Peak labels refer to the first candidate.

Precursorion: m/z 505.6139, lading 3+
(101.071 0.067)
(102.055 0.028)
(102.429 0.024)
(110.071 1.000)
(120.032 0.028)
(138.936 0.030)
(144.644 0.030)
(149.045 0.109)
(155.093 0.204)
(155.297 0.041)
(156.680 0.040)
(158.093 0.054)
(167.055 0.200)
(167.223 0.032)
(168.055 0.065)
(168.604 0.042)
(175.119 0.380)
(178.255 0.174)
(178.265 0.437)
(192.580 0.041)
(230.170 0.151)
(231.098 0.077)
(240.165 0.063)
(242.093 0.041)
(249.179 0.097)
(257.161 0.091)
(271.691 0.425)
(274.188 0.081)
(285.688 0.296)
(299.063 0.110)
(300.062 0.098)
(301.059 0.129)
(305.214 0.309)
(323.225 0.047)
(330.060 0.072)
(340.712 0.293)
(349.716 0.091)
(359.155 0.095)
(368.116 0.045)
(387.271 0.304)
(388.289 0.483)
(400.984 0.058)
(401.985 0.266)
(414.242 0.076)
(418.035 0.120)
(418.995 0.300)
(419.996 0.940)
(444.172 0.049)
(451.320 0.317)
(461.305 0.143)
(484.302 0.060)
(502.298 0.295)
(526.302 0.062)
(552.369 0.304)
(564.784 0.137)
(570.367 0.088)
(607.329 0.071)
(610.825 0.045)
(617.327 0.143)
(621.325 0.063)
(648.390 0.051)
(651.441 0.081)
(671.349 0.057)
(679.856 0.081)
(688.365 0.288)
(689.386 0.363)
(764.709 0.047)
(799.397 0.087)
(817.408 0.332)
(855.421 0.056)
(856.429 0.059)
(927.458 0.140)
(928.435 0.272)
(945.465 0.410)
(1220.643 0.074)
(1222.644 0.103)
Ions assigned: 101.071 -> imm Q; 102.055 -> imm E; 110.071 -> imm H; 158.093 -> y1-NH3; 175.119 -> y1; 257.161 -> y2-NH3; 274.188 -> y2; 285.688 -> b2++; 305.214 -> tag ion; 340.712 -> b3-H2O++; 349.716 -> b3++; 387.271 -> y3; 414.242 -> b4++; 444.172 -> QEAD internal; 502.298 -> y4; 564.784 -> b7++; 570.367 -> b2; 617.327 -> y5; 621.325 -> b8++; 688.365 -> y6; 689.386 -> y9++; 799.397 -> y7-H2O; 817.408 -> y7; 927.458 -> y8-H2O; 928.435 -> y8-NH3; 945.465 -> y8
Proposed peptide: HK[TMTpro]QEADDIVR
Reliability: 99%
Modified residues: a TMTpro tag on K2
Calculated mass: 1513.8173 Da
Matched intensity: 46%
Bonds covered: 9 of 9
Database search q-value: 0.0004
Species: Mus musculus
Measured neutral mass: 1513.820 Da

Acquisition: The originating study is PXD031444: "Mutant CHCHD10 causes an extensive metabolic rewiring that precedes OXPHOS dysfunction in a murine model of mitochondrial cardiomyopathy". Origin (species): Mus musculus. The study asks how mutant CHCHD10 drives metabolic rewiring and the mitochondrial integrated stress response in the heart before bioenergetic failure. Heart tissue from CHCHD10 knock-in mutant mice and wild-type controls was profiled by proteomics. The sample: material: heart. Digested with trypsin. Peptides were fragmented with HCD and the spectra were recorded on Orbitrap Fusion Lumos.